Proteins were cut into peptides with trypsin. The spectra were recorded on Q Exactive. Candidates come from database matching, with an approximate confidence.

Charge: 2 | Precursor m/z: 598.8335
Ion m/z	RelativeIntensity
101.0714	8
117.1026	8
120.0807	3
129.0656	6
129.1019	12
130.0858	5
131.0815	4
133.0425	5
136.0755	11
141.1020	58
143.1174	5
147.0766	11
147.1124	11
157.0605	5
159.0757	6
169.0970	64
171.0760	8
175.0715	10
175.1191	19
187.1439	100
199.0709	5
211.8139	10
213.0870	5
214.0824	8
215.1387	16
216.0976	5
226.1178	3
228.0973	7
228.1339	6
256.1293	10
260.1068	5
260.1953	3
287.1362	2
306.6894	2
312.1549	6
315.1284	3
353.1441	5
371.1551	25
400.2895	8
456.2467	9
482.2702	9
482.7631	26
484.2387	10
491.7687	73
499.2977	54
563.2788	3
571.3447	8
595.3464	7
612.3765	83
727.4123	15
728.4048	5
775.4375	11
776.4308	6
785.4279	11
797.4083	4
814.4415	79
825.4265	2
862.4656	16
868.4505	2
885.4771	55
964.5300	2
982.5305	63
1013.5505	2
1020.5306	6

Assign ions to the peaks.
175.1191: y1; 499.2977: y4; 612.3765: y5; 727.4123: y6; 814.4415: y7; 885.4771: y8; 982.5305: y9; 491.7687: y9^2; 215.1387: b2; 482.2702: y4-NH3; 797.4083: y7-NH3; 868.4505: y8-NH3; 482.7631: y9-H2O^2; 187.1439: a2; 131.0815: internal AS-CO; 141.1020: internal PA-CO; 159.0757: internal AS; 169.0970: internal PA; 226.1178: internal PQ; 228.1339: internal QV; 256.1293: internal PAS; 371.1551: internal PASD; 484.2387: internal PASDL; 101.0714: Q immonium

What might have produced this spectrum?
TIPASDLPQVR [99%]

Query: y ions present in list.
y1, y4, y5, y6, y7, y8 and y9.

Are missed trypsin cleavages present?
Zero.